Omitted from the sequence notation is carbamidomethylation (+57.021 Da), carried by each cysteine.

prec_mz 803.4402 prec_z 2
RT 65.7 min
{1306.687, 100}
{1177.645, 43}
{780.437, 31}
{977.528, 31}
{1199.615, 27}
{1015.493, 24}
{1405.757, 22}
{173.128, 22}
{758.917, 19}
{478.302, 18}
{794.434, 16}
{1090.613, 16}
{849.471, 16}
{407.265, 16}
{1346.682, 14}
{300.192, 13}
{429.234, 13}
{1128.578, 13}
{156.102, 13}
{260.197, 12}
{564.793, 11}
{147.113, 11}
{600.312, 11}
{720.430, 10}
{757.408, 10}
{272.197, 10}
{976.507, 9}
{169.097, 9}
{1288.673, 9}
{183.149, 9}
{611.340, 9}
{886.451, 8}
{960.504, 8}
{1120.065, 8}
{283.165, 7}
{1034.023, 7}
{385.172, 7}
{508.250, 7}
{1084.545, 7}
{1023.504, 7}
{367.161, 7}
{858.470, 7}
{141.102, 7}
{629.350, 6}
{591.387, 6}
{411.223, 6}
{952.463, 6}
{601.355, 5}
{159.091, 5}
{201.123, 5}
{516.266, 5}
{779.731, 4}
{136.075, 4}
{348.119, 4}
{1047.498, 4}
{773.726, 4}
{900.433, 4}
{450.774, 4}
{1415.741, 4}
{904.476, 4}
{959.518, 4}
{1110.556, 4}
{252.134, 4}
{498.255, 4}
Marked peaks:
mz,ion
147.113,y1 +K
260.197,y2 +L
407.265,y3 +F
478.302,y4 +A
591.387,y5 +I
720.430,y6 +E
849.471,y7 +E
977.528,y8 +Q
1090.613,y9 +L
1177.645,y10 +S
1306.687,y11 +E
1405.757,y12 +V
300.192,b2 +K(+72.02)V
429.234,b3 +E
516.266,b4 +S
629.350,b5 +L
757.408,b6 +Q
886.451,b7 +E
1015.493,b8 +E
508.250,b8(2+)
1128.578,b9 +I
564.793,b9(2+)
1199.615,b10 +A
600.312,b10(2+)
1346.682,b11 +F
959.518,y8-H2O
960.504,y8-NH3
1288.673,y11-H2O
283.165,b2-NH3
411.223,b3-H2O
498.255,b4-H2O
611.340,b5-H2O
173.128,a1
272.197,a2
601.355,a5
794.434,prec-H2O(2+)
201.123,internal SL
Match: K(+72.02)VESLQEEIAFLK, tentative, 60%; else another sequence or form, tentative, 40%
Neutral mass: 1604.866 Da

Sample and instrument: Sample organism: Homo sapiens. The sample: strain: JVM2; material: nuclear protein extract; genotype: BioID2 only (control); treatment: doxycycline 0.1 ug/mL and biotin 50 uM; time: 24 h; extract: streptavidin pull-down of biotinylated proteins. The protease used was trypsin. How were the spectra acquired? On Orbitrap Fusion Lumos, using HCD.